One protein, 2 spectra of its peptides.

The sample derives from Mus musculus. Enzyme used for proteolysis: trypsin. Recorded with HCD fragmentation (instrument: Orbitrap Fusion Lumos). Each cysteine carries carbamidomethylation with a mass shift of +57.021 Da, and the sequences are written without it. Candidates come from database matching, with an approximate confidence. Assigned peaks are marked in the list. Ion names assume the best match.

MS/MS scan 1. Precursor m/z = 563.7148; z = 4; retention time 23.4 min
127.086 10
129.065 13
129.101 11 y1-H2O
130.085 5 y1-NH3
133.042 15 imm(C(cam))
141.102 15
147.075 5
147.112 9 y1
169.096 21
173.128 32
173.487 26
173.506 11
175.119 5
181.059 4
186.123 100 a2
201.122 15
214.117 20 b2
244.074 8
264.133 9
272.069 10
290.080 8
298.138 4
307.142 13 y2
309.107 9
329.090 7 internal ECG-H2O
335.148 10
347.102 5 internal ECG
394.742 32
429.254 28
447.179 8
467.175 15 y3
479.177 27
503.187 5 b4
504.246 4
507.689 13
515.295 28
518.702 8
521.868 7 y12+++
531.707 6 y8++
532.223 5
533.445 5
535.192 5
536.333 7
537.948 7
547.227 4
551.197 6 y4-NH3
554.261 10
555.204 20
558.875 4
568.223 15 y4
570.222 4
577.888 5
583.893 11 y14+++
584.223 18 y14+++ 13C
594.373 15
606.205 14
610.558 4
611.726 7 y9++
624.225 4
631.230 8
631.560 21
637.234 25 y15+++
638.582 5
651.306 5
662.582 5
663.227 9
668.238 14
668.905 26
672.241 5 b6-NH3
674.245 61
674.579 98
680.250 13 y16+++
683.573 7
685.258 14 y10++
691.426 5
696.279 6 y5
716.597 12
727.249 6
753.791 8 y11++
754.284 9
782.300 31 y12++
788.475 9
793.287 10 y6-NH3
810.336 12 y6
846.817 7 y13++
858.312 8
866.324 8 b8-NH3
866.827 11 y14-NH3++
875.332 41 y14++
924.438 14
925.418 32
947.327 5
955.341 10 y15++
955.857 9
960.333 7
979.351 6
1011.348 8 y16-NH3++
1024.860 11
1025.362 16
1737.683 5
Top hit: NVECGEGHFCHDNQTCCK
Est. probability: 0.99
Not ruled out: none

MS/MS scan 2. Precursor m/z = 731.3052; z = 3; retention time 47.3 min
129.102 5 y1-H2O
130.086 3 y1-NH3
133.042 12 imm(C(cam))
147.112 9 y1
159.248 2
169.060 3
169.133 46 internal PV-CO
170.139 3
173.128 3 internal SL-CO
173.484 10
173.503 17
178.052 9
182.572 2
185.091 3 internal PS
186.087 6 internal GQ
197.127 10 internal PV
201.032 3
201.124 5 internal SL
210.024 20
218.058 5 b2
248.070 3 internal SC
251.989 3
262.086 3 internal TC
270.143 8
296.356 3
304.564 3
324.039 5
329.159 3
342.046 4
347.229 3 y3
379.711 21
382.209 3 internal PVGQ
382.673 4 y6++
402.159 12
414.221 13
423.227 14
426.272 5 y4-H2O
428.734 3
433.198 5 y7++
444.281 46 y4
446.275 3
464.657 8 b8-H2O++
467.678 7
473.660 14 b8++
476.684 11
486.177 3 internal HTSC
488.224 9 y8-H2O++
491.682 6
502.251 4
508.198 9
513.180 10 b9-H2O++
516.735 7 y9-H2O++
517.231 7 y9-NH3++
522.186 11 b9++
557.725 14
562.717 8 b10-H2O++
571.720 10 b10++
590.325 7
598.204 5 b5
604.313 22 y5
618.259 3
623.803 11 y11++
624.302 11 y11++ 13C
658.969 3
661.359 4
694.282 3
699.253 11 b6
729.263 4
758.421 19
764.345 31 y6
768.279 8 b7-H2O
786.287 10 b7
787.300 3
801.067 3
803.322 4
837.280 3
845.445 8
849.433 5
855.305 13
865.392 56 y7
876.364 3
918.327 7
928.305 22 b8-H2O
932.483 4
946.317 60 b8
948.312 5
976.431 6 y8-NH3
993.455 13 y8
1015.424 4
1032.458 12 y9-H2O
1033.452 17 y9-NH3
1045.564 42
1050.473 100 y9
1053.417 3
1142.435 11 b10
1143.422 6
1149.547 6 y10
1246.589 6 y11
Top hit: GCDQHTSCPVGQTCCPSLK
Est. probability: 0.99
Not ruled out: none

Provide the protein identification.
Progranulin (Grn, P28798).

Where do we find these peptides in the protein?
GCDQHTSCPVGQTCCPSLK (441-459), NVECGEGHFCHDNQTCCK (514-531).

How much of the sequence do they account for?
The peptides include 37 of the 589 residues of the protein (6%).